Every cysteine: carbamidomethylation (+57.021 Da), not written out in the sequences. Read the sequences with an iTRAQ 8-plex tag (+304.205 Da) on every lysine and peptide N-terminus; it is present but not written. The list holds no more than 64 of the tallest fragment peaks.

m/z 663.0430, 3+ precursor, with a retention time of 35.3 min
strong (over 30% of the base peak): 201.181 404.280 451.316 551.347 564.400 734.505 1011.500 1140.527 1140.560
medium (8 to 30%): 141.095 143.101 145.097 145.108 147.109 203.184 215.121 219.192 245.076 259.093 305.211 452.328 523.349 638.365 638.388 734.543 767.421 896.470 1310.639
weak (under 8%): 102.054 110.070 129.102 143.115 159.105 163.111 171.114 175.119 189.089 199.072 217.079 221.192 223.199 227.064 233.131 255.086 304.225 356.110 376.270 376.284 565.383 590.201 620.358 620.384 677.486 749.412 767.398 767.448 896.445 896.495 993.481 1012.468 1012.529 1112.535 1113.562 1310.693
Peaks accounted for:
102.054  imm(E)
171.114  internal-IG
199.072  internal-SE-H2O
217.079  internal-SE
227.064  internal-ED-H2O
245.076  internal-ED
259.093  internal-EE
305.211  cleaved tag
376.284  a1
404.280  b1
451.316  y1
523.349  a2
551.347  b2
564.400  y2
638.388  b3
677.486  y3
734.505  y4
749.412  b4-H2O
767.421  b4
896.470  b5
993.481  b6-H2O
1011.500  b6
1112.535  a7
1140.527  b7
1310.639  b9
Putative peptide: VFSEEDEIGILK
Chance of being right: 0.99
Runners-up: nothing close
Monoisotopic mass: 1986.1135 Da
Precursor mass error: -3.2 ppm
Explained intensity: 62%
Backbone bonds with an ion: 11 of 11
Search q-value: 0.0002
Measured neutral mass: 1986.107 Da

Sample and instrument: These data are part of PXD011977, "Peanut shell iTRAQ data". Sample from Arachis hypogaea. Sample conditions: run type: fraction series; material: shell; extract: high-pH reversed-phase peptide fraction; itraq channels: mixed treatment conditions. The digesting enzyme was trypsin. Which instrument? TripleTOF 5600.